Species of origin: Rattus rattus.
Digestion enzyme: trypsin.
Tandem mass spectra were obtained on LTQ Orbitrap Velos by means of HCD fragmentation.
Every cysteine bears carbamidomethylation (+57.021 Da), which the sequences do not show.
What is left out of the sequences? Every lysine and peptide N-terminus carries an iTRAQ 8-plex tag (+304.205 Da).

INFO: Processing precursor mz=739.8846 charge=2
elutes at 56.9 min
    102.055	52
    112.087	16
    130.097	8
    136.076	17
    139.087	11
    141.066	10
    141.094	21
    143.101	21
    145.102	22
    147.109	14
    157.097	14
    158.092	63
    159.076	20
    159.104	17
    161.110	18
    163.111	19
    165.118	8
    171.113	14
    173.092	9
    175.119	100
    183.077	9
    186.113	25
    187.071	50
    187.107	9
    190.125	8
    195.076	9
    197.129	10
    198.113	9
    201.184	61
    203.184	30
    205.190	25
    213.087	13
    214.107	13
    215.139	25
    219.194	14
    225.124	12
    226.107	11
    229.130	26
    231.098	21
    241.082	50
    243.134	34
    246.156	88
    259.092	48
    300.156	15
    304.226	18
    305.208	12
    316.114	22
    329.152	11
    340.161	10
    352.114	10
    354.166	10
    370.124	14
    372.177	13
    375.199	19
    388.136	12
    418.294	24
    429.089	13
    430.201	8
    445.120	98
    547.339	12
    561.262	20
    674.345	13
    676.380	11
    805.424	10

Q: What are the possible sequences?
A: IEEELGEEAR (99%)

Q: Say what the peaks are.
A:
175.119 → y1
246.156 → y2
375.199 → y3
561.262 → y5
674.345 → y6
418.294 → b1
547.339 → b2
676.380 → b3
805.424 → b4
158.092 → y1-NH3
229.130 → y2-NH3
300.156 → int. ELG
316.114 → int. GEE
354.166 → int. EEL-H2O
370.124 → int. EEE-H2O
372.177 → int. EEL
388.136 → int. EEE
102.055 → imm E
112.087 → imm R-NH3
305.208 → whole tag